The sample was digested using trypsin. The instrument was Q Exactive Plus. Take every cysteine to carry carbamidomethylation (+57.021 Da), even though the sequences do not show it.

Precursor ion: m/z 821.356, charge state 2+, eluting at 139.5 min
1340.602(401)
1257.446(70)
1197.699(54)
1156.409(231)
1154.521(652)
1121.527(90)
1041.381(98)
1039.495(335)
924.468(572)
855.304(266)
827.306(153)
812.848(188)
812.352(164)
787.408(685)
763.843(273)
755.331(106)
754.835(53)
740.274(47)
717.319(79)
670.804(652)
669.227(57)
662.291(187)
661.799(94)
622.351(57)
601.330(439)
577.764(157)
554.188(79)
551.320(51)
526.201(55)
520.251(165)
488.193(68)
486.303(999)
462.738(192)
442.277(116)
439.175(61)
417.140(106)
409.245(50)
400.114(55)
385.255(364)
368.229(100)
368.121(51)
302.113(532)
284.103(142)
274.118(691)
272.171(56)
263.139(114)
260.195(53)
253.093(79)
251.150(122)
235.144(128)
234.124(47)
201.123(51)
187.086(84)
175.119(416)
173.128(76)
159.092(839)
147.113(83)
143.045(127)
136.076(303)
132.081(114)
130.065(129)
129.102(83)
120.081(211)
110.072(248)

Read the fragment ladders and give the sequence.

The precursor appears at m/z 821.356 with charge 2+; its neutral mass is 1640.697 Da.

y series (read from the C-terminus; start 19.018, water plus a proton):
y1 175.119: +156.101 = R
y3 385.255: +210.136 = a mass that would fit L/I + P
y4 486.303: +101.048 = T
y5 601.330: +115.027 = D
y6 787.408: +186.078 = W
y7 924.468: +137.060 = H
y8 1039.495: +115.027 = D
y9 1154.521: +115.026 = D
y10 1340.602: +186.081 = W
Gap from the last y ion to MH+: 301.10 = a mass that would fit D + W

b series | from N-terminus | start H+ (1.007):
b2 302.113: +301.106 = a mass that would fit D + W
b3 488.193: +186.080 = W
b 855.304: +367.111 = a gap of unknown composition
b 1041.381: +186.077 = W
b 1156.409: +115.028 = D

What the steps support is <gap 301.106>WDDHWDT<gap 210.136>R; they leave the rest open.

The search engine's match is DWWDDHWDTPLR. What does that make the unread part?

301.106 Da is DW, whose residues add up to 301.106.
210.136 Da is PL, whose residues add up to 210.137.
Its calculated mass is 1640.701 Da, and the precursor gives 1640.697.

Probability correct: 0.99
Peak identities: 110.07 imm H; 159.09 imm W; 175.12 y1; 253.09 internal DH; 274.12 a2; 284.10 b2-18; 302.11 b2; 368.12 internal DDH; 368.23 y3-17; 385.26 y3; 417.14 internal WDD; 439.18 internal DHW; 462.74 y7^2; 486.30 y4; 488.19 b3; 520.25 y8^2; 577.76 y9^2; 601.33 y5; 661.80 y10-18^2; 662.29 y10-17^2; 670.80 y10^2; 754.84 y11-18^2; 755.33 y11-17^2; 763.84 y11^2; 787.41 y6; 812.35 parent-18^2; 812.85 parent-17^2; 827.31 a6; 855.30 b6; 924.47 y7; 1039.50 y8; 1041.38 b7; 1154.52 y9; 1156.41 b8; 1340.60 y10